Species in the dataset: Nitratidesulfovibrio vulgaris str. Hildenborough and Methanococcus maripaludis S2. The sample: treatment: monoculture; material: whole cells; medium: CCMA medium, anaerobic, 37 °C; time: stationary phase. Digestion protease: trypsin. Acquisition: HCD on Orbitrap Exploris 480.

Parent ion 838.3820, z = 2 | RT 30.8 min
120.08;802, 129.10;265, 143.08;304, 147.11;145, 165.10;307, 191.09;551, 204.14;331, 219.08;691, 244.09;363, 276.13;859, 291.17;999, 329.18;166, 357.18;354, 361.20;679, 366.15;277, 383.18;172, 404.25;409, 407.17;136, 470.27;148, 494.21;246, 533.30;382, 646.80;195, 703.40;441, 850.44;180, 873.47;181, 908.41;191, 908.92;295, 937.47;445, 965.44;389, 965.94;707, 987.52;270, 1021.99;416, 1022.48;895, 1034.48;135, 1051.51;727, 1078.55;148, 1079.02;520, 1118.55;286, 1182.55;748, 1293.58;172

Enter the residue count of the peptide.
The peptide is 15 residues long.

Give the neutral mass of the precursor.
1674.749 Da, obtained as 2 × (m/z − 1.00728).

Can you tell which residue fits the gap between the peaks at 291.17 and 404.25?
The two peaks differ by 113.08; this matches leucine or isoleucine (L/I), residue mass 113.08.

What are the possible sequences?
1) SMFQMNSM(ox)GLEISGK (almost certain)

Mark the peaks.
147.11	y1
204.14	y2
291.17	y3
404.25	y4
533.30	y5
703.40	y7
850.44	y8
937.47	y9
1051.51	y10
1182.55	y11
219.08	b2
366.15	b3
494.21	b4
129.10	y1-H2O
873.47	y9-CH4SO
987.52	y10-CH4SO
1034.48	y10-NH3
1118.55	y11-CH4SO
1293.58	y12-NH3
646.80	y12-H2O++
191.09	a2
276.13	int FQ
407.17	int MFQ
120.08	F immonium

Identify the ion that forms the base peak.
That peak, m/z 291.17, is y3: the last 3 residues (SGK), charge 1+.

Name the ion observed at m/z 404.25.
mz=404.25; ion=y4; description=the last 4 residues (ISGK), charge 1+

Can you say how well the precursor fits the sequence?
The theoretical m/z is 838.3781, which gives an error of +4.7 ppm.

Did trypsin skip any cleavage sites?
The peptide contains none.